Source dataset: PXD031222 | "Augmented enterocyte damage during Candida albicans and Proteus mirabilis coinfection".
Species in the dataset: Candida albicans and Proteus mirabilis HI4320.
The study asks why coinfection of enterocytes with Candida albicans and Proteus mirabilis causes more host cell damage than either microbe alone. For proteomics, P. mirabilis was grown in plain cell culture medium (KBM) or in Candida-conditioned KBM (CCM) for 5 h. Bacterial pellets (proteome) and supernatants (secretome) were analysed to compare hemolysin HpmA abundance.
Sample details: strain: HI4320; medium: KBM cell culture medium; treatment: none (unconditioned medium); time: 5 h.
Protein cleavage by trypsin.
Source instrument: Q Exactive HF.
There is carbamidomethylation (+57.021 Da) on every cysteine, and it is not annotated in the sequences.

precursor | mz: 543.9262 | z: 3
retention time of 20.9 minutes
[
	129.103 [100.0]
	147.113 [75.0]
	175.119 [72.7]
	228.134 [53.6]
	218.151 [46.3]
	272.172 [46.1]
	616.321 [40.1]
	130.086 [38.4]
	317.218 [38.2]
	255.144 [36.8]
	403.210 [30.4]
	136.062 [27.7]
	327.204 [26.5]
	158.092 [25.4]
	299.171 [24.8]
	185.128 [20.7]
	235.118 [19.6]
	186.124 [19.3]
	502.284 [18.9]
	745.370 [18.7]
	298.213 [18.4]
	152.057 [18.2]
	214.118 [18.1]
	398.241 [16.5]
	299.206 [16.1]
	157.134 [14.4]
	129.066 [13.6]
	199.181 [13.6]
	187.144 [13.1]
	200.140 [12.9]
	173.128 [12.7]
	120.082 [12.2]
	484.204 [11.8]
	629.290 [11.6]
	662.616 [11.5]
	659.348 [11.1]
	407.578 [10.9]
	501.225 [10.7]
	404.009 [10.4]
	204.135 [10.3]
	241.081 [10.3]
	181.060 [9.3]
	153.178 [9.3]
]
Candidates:
- KEENAGQQENVMPR [99%]
Mods: none
Elemental formula: C65H108N22O25S
Calculated mass: 1628.7577 Da
Precursor error: -0.5 ppm
Matched intensity: 30%
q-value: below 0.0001
Species: Proteus mirabilis
Precursor neutral mass: 1628.757 Da
Fragment matches: 158.092 = y1-NH3; 175.119 = y1; 255.144 = y2-NH3; 272.172 = y2; 403.210 = y3; 484.204 = b4-NH3; 501.225 = b4; 502.284 = y4; 616.321 = y5; 629.290 = b6; 745.370 = y6